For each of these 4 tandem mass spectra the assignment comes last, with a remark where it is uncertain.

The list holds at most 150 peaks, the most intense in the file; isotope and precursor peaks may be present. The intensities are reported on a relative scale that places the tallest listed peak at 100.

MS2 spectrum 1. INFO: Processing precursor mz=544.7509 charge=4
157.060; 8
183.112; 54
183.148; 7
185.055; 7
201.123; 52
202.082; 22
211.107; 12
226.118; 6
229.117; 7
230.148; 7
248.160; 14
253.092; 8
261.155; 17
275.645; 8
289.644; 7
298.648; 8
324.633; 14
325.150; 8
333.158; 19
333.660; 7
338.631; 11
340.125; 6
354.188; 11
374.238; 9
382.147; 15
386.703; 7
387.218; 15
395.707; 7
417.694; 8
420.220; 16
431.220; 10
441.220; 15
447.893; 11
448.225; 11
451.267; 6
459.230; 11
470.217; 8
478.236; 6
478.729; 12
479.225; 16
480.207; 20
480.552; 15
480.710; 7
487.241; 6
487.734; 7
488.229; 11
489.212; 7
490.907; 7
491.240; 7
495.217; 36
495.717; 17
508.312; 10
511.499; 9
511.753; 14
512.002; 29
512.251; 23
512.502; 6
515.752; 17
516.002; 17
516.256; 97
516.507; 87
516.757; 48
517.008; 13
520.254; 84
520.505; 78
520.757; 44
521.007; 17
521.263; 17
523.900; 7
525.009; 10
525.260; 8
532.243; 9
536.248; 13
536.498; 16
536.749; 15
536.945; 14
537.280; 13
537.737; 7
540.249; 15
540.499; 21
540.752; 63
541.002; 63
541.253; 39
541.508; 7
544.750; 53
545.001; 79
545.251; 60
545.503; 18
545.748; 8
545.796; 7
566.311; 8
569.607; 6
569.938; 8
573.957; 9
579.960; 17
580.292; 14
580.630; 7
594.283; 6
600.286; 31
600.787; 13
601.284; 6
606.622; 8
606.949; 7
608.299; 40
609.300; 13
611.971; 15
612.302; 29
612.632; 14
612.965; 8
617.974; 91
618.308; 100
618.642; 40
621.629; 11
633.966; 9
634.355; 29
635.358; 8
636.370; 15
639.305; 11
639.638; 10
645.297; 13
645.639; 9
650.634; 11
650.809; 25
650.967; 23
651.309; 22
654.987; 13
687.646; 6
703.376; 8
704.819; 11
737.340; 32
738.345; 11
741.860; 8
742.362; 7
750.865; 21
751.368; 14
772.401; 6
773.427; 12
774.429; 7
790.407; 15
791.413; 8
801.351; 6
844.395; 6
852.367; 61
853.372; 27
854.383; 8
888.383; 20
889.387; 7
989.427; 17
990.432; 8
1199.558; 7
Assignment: RNT(ph)SHSITPIHDESTSASR, 55%; alternatively RNTS(ph)HSITPIHDESTSASR, 35%; alternatively RNTSHS(ph)ITPIHDESTSASR, 10%
The site of the modification is ambiguous.
Peak labels for the leading candidate: 289.644 b5-H3PO4^2, 333.158 b6-H3PO4^2, 333.660 b6-H3PO4^2 13C, 338.631 b5^2, 354.188 b3-H3PO4, 382.147 b6^2, 420.220 y4, 441.220 b4-H3PO4, 480.207 b8-H2O^2, 480.552 b12^3, 480.710 b8-H2O^2 13C, 489.212 b8^2, 495.217 y9^2, 495.717 y9^2 13C, 520.254 p-H3PO4^4, 520.505 p-H3PO4^4 13C, 520.757 p-H3PO4^4 13C2, 521.007 p-H3PO4^4 13C3, 537.737 b9^2, 540.249 p-H2O^4, 540.499 p-H2O^4 13C, 544.750 p^4, 545.001 p^4 13C, 545.251 p^4 13C2, 545.503 p^4 13C3, 594.283 b10^2, 600.286 y11^2, 600.787 y11^2 13C, 601.284 y11^2 13C2, 608.299 y6, 609.300 y6 13C, 650.809 y12^2, 651.309 y12^2 13C, 737.340 y7, 738.345 y7 13C, 741.860 y14-H2O^2, 742.362 y14-H2O^2 13C, 750.865 y14^2, 751.368 y14^2 13C, 852.367 y8, 853.372 y8 13C, 854.383 y8 13C2, 989.427 y9, 990.432 y9 13C, 1199.558 y11

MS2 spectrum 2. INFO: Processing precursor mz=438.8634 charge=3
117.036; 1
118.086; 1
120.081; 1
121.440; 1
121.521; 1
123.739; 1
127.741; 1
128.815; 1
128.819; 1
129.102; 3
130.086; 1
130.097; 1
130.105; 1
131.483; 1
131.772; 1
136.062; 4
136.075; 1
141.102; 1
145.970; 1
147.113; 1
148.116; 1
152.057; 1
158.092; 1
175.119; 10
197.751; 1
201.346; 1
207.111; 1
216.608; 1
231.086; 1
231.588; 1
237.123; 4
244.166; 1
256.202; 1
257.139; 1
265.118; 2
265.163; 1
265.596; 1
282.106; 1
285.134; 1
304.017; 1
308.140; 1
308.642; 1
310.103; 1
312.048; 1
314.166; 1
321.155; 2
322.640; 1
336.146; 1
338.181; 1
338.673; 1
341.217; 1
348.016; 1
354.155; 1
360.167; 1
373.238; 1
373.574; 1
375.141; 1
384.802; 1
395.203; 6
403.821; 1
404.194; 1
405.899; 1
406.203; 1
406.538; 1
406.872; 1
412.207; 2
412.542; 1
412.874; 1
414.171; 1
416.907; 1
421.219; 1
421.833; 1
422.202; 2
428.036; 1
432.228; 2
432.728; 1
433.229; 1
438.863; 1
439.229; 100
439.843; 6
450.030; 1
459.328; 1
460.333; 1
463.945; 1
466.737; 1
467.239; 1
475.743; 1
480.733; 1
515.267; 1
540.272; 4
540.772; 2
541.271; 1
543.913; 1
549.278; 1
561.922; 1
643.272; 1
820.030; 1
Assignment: none found

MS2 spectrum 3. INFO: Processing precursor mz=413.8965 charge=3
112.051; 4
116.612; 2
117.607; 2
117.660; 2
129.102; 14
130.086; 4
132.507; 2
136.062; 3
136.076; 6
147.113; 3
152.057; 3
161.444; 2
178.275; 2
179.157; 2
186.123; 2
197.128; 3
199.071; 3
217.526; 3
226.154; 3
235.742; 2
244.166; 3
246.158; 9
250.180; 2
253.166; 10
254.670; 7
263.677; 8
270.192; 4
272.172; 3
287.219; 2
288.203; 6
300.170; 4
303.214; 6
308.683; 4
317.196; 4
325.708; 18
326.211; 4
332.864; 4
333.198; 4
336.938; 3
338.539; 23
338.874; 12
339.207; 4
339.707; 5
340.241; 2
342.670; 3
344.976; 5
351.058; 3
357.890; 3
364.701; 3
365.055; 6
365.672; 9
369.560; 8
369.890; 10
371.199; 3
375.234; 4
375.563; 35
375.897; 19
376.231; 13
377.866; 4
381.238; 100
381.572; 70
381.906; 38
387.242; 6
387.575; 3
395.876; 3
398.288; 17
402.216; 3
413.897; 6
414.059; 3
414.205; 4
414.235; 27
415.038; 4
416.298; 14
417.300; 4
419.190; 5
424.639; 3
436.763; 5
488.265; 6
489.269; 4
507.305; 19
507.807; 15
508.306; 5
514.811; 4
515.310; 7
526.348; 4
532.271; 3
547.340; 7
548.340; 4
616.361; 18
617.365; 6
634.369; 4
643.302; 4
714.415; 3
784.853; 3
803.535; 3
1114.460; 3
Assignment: LRKQS(ph)MLRK, 99%
Modified residues: phosphorylation on S5
Calculated mass: 1238.6683 Da
Residues the ladder does not order: L1-R2
Peak labels: 129.102 y1-H2O, 130.086 y1-NH3, 147.113 y1, 253.166 b2-NH3, 254.670 b4-H2O^2, 263.677 b4^2, 270.192 b2, 303.214 y2, 308.683 y5-H3PO4^2, 381.238 p-H3PO4^3, 381.572 p-H3PO4^3 13C, 381.906 p-H3PO4^3 13C2, 398.288 b3, 413.897 p^3, 416.298 y3, 417.300 y3 13C, 436.763 y7-H3PO4^2, 514.811 y8-H3PO4^2, 526.348 b4, 547.340 y4, 548.340 y4 13C, 616.361 y5-H3PO4, 617.365 y5-H3PO4 13C

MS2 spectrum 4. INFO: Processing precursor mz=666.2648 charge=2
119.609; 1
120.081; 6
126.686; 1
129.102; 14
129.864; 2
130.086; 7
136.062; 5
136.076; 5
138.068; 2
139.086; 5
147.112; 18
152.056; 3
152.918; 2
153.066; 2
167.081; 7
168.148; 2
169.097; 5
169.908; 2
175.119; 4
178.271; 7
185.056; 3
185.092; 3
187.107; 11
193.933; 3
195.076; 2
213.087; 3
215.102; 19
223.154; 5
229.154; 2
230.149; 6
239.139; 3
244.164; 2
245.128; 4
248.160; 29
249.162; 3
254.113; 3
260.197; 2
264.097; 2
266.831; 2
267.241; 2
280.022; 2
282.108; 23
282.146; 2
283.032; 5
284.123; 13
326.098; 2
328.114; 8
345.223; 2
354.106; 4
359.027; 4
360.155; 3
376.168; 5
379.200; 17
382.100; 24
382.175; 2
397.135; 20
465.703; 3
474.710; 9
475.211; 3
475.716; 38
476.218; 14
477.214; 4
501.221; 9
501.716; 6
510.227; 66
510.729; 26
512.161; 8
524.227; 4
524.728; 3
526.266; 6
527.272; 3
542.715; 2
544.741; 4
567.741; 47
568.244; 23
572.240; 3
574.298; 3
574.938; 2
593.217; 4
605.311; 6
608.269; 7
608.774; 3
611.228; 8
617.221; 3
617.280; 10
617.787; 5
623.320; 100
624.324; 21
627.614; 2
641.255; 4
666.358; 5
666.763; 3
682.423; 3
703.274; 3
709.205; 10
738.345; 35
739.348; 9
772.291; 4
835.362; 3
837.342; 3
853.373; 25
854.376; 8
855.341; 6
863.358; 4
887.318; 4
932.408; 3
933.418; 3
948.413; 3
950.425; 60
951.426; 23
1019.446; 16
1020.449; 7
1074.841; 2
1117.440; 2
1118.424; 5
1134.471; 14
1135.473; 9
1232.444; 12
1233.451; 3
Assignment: VDS(ph)PDDPFMTK, 99%
Modified residues: phosphorylation on S3
Calculated mass: 1330.5152 Da
Residues the ladder does not order: none
Peak labels: 120.081 F immonium, 129.102 y1-H2O, 130.086 y1-NH3, 147.112 y1, 185.092 internal PD-CO, 187.107 a2, 213.087 internal PD, 215.102 b2, 230.149 y2-H2O, 245.128 internal PF, 248.160 y2, 249.162 y2 13C, 283.032 internal DS(ph), 284.123 b3-H3PO4, 328.114 internal PDD, 354.106 a3, 360.155 internal DPF, 376.168 internal PFM, 379.200 y3, 382.100 b3, 475.716 y8^2, 476.218 y8^2 13C, 477.214 internal PFMT, 510.227 y9-H3PO4^2, 510.729 y9-H3PO4^2 13C, 526.266 y4, 527.272 y4 13C, 567.741 y10-H3PO4^2, 568.244 y10-H3PO4^2 13C, 572.240 internal PDDPF, 605.311 y5-H2O, 611.228 b6-H3PO4, 617.280 p-H3PO4^2, 617.787 p-H3PO4^2 13C, 623.320 y5, 624.324 y5 13C, 703.274 internal PDDPFM, 709.205 b6, 738.345 y6, 739.348 y6 13C, 835.362 y7-H2O, 853.373 y7, 854.376 y7 13C, 855.341 b8-H3PO4, 932.408 y8-H2O, 933.418 y8-H2O 13C, 950.425 y8, 951.426 y8 13C, 1019.446 y9-H3PO4, 1020.449 y9-H3PO4 13C, 1134.471 y10-H3PO4, 1135.473 y10-H3PO4 13C, 1232.444 y10, 1233.451 y10 13C

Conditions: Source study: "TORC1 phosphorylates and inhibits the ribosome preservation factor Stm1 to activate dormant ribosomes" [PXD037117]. Species listed for the study: Saccharomyces cerevisiae and Homo sapiens. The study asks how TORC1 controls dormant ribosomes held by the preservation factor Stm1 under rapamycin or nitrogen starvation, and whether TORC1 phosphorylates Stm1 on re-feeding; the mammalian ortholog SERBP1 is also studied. The peptides were measured on Orbitrap Fusion Lumos.